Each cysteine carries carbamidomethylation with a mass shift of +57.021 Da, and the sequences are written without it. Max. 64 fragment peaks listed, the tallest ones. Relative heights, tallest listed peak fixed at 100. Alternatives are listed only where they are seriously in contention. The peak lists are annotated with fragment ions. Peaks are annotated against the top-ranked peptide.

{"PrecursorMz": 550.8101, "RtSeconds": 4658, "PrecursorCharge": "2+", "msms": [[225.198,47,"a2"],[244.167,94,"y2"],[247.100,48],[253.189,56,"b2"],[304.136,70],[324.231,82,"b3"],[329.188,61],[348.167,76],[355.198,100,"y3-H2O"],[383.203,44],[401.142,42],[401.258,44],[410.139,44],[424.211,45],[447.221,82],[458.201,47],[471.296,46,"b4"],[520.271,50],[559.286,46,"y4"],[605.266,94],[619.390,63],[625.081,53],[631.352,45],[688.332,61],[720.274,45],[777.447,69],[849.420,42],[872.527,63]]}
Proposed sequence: (+26.02)-IIAFAWEPK
Estimated confidence: 0.90
Theoretical neutral mass: 1099.6066 Da | Intensity explained: 28% | Bond coverage: 5 of 8 | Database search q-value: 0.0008 | Order taken from the database: I1-I2, W6-E7, P8-K9

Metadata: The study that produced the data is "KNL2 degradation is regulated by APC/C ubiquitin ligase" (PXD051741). The sample analysed here came from Arabidopsis thaliana. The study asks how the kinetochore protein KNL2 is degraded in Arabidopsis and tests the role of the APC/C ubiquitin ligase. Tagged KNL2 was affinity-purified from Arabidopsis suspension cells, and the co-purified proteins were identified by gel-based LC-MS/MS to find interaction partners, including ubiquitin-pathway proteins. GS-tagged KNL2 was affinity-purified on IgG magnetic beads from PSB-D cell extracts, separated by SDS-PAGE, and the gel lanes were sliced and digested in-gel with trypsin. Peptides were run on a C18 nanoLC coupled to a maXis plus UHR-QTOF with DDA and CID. Sample details: extract: IgG bead affinity purification, in-gel tryptic digest. Peptides were produced with trypsin as the protease. Instrument of acquisition: maXis.